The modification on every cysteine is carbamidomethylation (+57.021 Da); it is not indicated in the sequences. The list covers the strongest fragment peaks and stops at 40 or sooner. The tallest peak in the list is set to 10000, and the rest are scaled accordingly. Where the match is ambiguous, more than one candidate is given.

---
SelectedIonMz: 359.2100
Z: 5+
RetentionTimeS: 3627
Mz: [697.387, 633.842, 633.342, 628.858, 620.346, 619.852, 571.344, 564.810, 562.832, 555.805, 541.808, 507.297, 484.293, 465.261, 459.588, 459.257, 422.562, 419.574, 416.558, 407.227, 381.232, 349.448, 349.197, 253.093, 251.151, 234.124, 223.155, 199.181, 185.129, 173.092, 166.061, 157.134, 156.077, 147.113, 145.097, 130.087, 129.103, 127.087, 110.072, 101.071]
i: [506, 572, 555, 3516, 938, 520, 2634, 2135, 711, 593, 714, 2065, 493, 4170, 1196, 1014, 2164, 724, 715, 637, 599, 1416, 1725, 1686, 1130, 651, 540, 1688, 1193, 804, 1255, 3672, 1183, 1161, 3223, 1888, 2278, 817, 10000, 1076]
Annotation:
147.113 → y1
145.097 → y3²⁺
571.344 → y11²⁺
381.232 → y11³⁺
628.858 → y12²⁺
419.574 → y12³⁺
697.387 → y13²⁺
465.261 → y13³⁺
173.092 → b2
129.103 → y1-H2O
130.087 → y1-NH3
562.832 → y11-NH3²⁺
619.852 → y12-H2O²⁺
620.346 → y12-NH3²⁺
633.342 → b6-H2O
157.134 → AL-CO internal
185.129 → AL internal
223.155 → IH-CO internal
251.151 → IH internal
253.093 → HD internal
110.072 → immonium H
Assignment: TALIHDGLARGIREAAK - 90%
Precursor error: +1.2 ppm | Matched intensity: 66% | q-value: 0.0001 | Protein match: Small ribosomal subunit protein eS12 (Rps12, P63323) | Location: 24-40

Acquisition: This sample is of Mus musculus origin. Conditions of this sample: fraction: SAX fraction pH 11. Proteins were subjected to digestion with trypsin. The data were collected using HCD fragmentation.